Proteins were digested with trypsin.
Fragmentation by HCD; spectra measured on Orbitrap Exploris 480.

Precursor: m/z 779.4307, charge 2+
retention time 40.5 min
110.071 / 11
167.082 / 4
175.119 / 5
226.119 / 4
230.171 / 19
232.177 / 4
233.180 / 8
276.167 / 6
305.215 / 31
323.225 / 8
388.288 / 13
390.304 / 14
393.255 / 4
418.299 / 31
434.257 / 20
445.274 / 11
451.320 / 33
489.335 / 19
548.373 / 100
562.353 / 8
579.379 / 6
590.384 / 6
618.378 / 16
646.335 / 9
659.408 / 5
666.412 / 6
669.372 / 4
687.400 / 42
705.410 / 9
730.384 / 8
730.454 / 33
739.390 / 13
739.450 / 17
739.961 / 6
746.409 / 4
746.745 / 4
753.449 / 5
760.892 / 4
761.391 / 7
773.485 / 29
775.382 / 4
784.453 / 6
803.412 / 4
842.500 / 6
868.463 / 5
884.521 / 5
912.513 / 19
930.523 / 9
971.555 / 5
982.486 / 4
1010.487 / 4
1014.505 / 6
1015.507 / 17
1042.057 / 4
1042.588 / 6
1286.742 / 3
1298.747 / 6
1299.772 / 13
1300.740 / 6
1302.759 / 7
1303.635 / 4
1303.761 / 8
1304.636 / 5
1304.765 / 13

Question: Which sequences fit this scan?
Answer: [TMTpro]-LAES[Phospho]PQPK[TMTpro]
Posterior probability: 99%

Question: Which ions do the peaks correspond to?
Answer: 226.119 int(PQ), 305.215 tag ion, 390.304 a(1), 418.299 b(1), 451.320 y(1), 489.335 b(2), 548.373 y(2), 590.384 a(3), 618.378 b(3), 659.408 y(3)-NH3, 687.400 b(4)-H3PO4, 773.485 y(4), 784.453 b(5)-H3PO4, 842.500 y(5)-H3PO4, 912.513 b(6)-H3PO4, 971.555 y(6)-H3PO4, 1010.487 b(6), 1042.588 y(7)-H3PO4

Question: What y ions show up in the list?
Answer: y1, y2 and y4.

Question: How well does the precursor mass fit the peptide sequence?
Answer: Against the calculated m/z of 779.4303, the error is +0.5 ppm.

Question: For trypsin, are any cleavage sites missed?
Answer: Missed sites: 0.

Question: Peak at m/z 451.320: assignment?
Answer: Assignment for m/z 451.320: y(1), i.e. the last residue (K), charge 1+.